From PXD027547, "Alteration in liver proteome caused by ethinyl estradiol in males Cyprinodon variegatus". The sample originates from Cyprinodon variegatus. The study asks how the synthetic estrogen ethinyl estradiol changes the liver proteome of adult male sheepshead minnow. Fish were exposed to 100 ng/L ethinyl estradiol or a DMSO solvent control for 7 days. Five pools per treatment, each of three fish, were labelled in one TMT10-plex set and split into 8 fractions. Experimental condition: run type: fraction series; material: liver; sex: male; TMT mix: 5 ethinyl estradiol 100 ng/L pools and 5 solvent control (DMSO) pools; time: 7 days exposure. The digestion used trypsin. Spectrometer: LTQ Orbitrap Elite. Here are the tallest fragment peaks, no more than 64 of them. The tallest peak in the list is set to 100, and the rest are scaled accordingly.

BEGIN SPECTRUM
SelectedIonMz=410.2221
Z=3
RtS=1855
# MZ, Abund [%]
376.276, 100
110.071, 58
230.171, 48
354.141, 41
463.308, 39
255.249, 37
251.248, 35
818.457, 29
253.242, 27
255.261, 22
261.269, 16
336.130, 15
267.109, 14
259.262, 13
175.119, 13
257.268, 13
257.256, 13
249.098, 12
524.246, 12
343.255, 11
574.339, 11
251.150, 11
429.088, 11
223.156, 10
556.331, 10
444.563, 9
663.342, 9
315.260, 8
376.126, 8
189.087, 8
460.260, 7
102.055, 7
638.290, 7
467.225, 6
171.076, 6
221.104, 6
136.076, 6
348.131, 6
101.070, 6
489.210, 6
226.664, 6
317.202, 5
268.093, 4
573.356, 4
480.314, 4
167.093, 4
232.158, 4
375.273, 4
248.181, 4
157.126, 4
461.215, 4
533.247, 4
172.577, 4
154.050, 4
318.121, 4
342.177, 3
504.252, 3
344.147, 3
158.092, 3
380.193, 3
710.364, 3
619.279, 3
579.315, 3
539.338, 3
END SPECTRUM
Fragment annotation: 101.07 is Q immonium; 102.06 is E immonium; 110.07 is H immonium; 189.09 is a2; 230.17 is tag ion; 232.16 is y2^2+; 336.13 is b3-H2O; 354.14 is b3; 376.28 is y1; 380.19 is internal-EHL; 463.31 is y2; 467.23 is b4; 524.25 is b5; 573.36 is y3-H2O; 574.34 is y3-NH3; 638.29 is b6
Best hit: SEHLGNQSK[+229.1629]
ID confidence: confident, 99%
Elemental formula: C48[13C]4H86N15[15N]O18
Calculated mass: 1227.6411 Da
Backbone bonds with an ion: 6 of 8
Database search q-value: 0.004
Observed mass: 1227.644 Da